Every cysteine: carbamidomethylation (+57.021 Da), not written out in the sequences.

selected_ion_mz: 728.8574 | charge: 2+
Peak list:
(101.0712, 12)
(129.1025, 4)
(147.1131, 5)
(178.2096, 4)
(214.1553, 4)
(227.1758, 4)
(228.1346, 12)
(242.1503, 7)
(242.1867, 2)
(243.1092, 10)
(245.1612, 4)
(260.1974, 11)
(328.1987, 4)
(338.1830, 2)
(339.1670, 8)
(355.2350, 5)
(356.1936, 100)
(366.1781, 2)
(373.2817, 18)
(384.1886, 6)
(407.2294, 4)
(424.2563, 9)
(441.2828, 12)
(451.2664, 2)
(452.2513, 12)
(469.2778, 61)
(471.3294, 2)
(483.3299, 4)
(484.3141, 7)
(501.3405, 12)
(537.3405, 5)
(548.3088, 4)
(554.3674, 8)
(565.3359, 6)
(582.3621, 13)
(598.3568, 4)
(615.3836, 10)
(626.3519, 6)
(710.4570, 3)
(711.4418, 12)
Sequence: KLNY(ph)NENQILK
Reliability: confident, 99%
Mass error: -8.3 ppm
Cleavages seen: 6 of 10
Neutral mass: 1455.700 Da
Order not shown by the fragments: K1-L2, N3-E6
Peak labels:
ion	m/z
Q immonium	101.0712
y1-H2O	129.1025
y1	147.1131
b2	242.1867
y2	260.1974
y3	373.2817
y4-H2O	483.3299
y4-NH3	484.3141
y4	501.3405
y5-NH3	598.3568
y5	615.3836

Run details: Sample origin: Borreliella burgdorferi. Conditions of this sample: run type: fraction series; strain: B31-5A4; extract: total proteome, high pH reversed-phase fractionation; fraction: fraction 11.